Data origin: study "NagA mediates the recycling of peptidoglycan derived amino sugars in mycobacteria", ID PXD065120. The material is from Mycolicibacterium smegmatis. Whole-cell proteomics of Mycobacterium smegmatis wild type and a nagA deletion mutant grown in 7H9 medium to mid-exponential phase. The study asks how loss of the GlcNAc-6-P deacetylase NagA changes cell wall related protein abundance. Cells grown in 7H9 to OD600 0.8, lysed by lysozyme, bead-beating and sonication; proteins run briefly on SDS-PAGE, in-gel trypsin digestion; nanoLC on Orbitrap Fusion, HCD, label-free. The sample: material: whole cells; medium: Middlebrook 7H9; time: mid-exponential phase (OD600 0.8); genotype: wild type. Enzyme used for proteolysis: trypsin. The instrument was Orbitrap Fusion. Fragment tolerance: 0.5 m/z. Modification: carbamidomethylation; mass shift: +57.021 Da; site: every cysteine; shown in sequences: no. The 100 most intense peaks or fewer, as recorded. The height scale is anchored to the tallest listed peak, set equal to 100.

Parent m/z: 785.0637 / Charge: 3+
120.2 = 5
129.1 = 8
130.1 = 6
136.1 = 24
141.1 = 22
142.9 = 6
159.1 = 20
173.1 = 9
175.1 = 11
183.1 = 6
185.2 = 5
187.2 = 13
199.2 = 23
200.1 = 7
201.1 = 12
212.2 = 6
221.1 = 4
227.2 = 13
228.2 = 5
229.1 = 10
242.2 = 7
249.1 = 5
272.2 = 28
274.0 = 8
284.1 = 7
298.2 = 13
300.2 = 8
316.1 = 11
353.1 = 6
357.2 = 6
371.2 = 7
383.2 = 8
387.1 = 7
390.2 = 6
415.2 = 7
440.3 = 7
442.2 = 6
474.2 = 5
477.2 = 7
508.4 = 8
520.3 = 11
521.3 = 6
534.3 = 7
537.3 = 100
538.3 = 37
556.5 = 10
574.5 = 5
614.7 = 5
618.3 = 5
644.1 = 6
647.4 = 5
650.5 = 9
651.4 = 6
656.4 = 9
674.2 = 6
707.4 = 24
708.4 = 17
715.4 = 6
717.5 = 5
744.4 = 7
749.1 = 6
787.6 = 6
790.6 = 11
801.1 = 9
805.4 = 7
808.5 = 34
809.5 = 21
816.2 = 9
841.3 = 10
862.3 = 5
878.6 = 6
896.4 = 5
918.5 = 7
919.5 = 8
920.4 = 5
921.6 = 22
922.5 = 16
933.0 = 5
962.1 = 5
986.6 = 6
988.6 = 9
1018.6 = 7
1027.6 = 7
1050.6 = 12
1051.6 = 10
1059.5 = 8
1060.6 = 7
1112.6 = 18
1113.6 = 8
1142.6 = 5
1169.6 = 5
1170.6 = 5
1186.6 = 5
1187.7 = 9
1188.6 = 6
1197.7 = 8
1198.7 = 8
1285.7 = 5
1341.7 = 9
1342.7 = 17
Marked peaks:
175.1: y1 +R
878.6: y6
508.4: y7^2+ +H
1112.6: y8 +P
717.5: y11^2+ +ASY
841.3: y13^2+ +TF
1027.6: y17^2+
300.2: b2 +LW
415.2: b3 +D
272.2: a2
120.2: imm F
136.1: imm Y
159.1: imm W
1113.6: y8 M+1
Putative peptide: LWDASVTFASYPHFWELKR
Probability correct: 99%
Close rivals: nothing close
PTMs: none
Calculated mass: 2352.1691 Da
Error: +0.1 ppm
Intensity explained: 16%
Cleavages seen: 8 of 18
From protein: Uncharacterized protein (MSMEG_4688, A0R1B1)
Protein's organism: Mycolicibacterium smegmatis
Measured neutral mass: 2352.169 Da